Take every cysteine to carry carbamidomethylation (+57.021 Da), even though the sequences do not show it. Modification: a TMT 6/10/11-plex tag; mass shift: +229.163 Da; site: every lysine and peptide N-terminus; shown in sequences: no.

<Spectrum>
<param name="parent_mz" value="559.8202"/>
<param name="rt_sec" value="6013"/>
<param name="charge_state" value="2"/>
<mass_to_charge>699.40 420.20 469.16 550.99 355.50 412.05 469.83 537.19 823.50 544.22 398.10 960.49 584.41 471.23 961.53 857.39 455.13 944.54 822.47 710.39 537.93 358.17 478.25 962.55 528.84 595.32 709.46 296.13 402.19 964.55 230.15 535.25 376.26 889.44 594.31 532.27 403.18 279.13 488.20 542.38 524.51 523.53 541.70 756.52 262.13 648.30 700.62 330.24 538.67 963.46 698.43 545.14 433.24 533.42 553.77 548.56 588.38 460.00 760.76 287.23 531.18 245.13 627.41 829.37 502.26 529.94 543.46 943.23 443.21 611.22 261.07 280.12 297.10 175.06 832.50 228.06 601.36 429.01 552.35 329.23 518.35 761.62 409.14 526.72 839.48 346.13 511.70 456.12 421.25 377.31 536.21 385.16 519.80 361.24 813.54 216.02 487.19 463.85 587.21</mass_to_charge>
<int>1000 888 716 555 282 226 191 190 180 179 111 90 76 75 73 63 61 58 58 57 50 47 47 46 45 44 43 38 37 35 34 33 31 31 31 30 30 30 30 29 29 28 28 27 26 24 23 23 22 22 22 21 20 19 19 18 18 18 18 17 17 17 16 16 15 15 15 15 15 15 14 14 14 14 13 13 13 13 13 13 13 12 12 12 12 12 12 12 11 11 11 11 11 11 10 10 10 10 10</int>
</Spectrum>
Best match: GALLDGTSR
Assignment confidence: 99%
Modifications: only the fixed ones; Chemical formula: C44[13C]4H84N13[15N]O16; Calculated mass: 1117.6294 Da; Explained intensity: 43%; Bond coverage: 7 of 8; Neutral mass: 1117.626 Da; Order taken from the database: G1-A2
Explained peaks: 262.13 [y2] | 420.20 [y4] | 535.25 [y5] | 648.30 [y6] | 358.17 [b2] | 471.23 [b3] | 584.41 [b4] | 699.40 [b5] | 756.52 [b6] | 857.39 [b7] | 944.54 [b8] | 402.19 [y4-H2O] | 330.24 [a2] | 550.99 [precursor-H2O^2] | 421.25 [y4 M+1] | 536.21 [y5 M+1]

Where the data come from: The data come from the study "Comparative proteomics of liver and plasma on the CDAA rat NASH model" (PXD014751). The material is from Rattus norvegicus. Experimental condition: strain: Han Wistar (RjHan:WI); time: 12 weeks on diet; diet: CDAA and CSAA animals mixed in one TMT plex. Protease: trypsin. The measurements used Orbitrap Fusion Lumos as the mass spectrometer and CID for fragmentation. Expect fragment mass errors of up to 0.5 m/z.